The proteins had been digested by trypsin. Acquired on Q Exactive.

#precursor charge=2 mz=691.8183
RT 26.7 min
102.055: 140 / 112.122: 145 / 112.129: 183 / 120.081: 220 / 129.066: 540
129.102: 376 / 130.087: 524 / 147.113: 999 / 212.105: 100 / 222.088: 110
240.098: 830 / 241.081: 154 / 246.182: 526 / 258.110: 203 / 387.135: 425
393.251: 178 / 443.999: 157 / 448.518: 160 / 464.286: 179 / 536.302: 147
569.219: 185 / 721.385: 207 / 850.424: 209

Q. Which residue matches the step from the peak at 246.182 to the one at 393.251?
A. Taking the difference yields 147.069, in agreement with phenylalanine (F), residue mass 147.068.

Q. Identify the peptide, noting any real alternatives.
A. EQM[+15.9949]QEEQAFVK [0.99]

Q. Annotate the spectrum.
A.
ion	m/z
y1	147.113
y2	246.182
y3	393.251
y4	464.286
y6	721.385
y7	850.424
b2	258.110
y1-H2O	129.102
y1-NH3	130.087
b2-H2O	240.098
b2-NH3	241.081
b3-H2O	387.135
a1	102.055
immonium F	120.081

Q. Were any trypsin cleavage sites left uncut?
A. Missed sites: 0.